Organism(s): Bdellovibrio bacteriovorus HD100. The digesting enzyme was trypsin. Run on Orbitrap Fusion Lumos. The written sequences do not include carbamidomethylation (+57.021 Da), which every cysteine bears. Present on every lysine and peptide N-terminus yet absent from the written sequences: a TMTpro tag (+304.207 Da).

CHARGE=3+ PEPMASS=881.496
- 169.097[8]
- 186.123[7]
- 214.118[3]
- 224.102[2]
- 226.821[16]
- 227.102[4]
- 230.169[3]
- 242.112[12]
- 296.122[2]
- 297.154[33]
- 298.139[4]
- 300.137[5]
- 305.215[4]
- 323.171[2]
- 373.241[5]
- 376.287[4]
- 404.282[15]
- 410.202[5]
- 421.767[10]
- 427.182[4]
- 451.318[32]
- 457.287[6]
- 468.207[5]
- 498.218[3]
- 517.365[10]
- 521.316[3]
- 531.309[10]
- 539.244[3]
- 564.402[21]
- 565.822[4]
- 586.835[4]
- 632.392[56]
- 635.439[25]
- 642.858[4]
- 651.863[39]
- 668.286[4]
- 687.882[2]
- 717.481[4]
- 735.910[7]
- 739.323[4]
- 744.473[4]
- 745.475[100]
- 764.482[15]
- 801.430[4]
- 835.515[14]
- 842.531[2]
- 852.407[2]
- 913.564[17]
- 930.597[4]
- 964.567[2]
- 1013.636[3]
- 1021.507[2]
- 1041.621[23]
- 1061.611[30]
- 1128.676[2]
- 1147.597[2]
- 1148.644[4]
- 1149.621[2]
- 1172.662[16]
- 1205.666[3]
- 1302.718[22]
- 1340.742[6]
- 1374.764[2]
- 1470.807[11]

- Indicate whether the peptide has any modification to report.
  None.

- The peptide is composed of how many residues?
  20 amino acid residues.

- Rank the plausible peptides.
  - VIDLPAQMPAPGSPEAEALK [0.99]

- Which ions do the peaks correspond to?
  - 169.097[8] int. PA
- 186.123[7] none
- 214.118[3] none
- 224.102[2] int. PGS-H2O
- 226.821[16] none
- 227.102[4] int. PE
- 230.169[3] none
- 242.112[12] int. PGS
- 296.122[2] none
- 297.154[33] int. PAQ
- 298.139[4] int. PEA
- 300.137[5] int. MPA
- 305.215[4] intact tag
- 323.171[2] int. PAPG
- 373.241[5] none
- 376.287[4] a1
- 404.282[15] b1
- 410.202[5] int. PAPGS
- 421.767[10] none
- 427.182[4] int. PEAE
- 451.318[32] y1
- 457.287[6] none
- 468.207[5] int. PGSPE
- 498.218[3] int. PEAEA
- 517.365[10] b2
- 521.316[3] none
- 531.309[10] y7++
- 539.244[3] int. PGSPEA
- 564.402[21] y2
- 565.822[4] y8-H2O++
- 586.835[4] none
- 632.392[56] b3
- 635.439[25] y3
- 642.858[4] y10-H2O++
- 651.863[39] y10++
- 668.286[4] none
- 687.882[2] none
- 717.481[4] a4
- 735.910[7] y12++
- 739.323[4] none
- 744.473[4] none
- 745.475[100] b4
- 764.482[15] y4
- 801.430[4] y13++
- 835.515[14] y5
- 842.531[2] b5
- 852.407[2] none
- 913.564[17] b6
- 930.597[4] none
- 964.567[2] y6
- 1013.636[3] none
- 1021.507[2] none
- 1041.621[23] b7
- 1061.611[30] y7
- 1128.676[2] none
- 1147.597[2] none
- 1148.644[4] y8
- 1149.621[2] none
- 1172.662[16] b8
- 1205.666[3] y9
- 1302.718[22] y10
- 1340.742[6] b10
- 1374.764[2] none
- 1470.807[11] y12

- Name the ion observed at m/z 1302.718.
  The signal at m/z 1302.718 corresponds to y10, namely the last 10 residues (PGSPEAEALK), charge 1+.

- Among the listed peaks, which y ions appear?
  y1, y2, y3, y4, y5, y6, y7, y8, y9, y10, y12 and y13.

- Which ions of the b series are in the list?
  b1, b2, b3, b4, b5, b6, b7, b8 and b10.

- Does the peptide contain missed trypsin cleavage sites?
  No missed cleavages.